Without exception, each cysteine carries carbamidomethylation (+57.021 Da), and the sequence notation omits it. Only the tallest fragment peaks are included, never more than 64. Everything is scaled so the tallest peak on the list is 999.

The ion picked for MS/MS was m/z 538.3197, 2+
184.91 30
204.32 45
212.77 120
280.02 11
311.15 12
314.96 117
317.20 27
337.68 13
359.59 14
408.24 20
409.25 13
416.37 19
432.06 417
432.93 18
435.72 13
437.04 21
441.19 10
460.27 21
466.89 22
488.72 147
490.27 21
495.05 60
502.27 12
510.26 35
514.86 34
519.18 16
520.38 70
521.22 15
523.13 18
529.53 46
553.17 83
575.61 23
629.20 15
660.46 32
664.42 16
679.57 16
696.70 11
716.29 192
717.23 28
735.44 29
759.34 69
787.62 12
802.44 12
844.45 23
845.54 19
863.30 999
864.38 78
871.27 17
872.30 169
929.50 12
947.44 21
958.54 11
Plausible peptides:
1. VLFYHVIGK	secure, 99%
Modifications: none | Molecular formula: C54H82N12O11 | Precursor mass error: +2.1 ppm | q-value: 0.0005 | Species: Trichococcus patagoniensis | Order not fixed by the main ion series: G8-K9
Explained peaks: 317.20 is y3, 553.17 is y5, 716.29 is y6, 863.30 is y7, 432.06 is y7 2+, 488.72 is y8 2+, 212.77 is b2, 660.46 is b5, 759.34 is b6, 872.30 is b7, 184.91 is a2, 844.45 is a7, 717.23 is y6 isotope, 864.38 is y7 isotope

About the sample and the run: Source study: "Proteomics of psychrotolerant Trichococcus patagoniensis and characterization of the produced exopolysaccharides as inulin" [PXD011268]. Biological source: Trichococcus patagoniensis. The sample: strain: DSM 18806T; material: cells; treatment: growth at 30 °C; extract: French press lysate, in-gel tryptic digest; fraction: gel slice b. Enzymatic digestion was performed using trypsin. Setup: LTQ Orbitrap, CID. Fragment m/z values are accurate only to about 0.5.